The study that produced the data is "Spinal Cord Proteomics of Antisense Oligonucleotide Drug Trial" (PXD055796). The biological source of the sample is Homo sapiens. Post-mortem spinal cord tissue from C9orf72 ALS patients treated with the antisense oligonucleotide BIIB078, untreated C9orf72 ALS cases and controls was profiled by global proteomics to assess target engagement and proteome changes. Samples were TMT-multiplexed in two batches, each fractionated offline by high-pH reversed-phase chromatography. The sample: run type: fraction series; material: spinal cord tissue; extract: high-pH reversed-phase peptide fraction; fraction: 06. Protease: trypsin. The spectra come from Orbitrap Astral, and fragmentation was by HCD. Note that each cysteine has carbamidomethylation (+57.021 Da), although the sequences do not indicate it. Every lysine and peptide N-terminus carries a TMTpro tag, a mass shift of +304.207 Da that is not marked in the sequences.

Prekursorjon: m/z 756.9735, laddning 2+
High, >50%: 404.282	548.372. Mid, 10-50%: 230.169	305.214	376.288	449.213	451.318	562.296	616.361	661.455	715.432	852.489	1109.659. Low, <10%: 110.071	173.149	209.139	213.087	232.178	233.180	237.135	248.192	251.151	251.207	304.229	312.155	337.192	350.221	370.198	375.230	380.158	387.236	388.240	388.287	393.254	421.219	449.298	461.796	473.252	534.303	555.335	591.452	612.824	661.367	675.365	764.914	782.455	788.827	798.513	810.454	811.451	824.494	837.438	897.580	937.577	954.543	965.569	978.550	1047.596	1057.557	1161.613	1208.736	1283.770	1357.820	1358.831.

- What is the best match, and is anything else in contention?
  VPDVHLPK, high, 99%

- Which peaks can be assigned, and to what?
  451.318	y1 +K
548.372	y2 +P
661.455	y3 +L
798.513	y4 +H
897.580	y5 +V
449.298	y5²⁺
1109.659	y7 +PD
555.335	y7²⁺
404.282	b1 +V
616.361	b3 +PD
715.432	b4 +V
852.489	b5 +H
965.569	b6 +L
376.288	a1
824.494	a5
937.577	a6
209.139	VH-CO internal
213.087	PD internal
237.135	VH internal
251.151	HL internal
312.155	PDV internal
350.221	VHL internal
449.213	PDVH internal
562.296	PDVHL internal
110.071	imm H
305.214	tag ion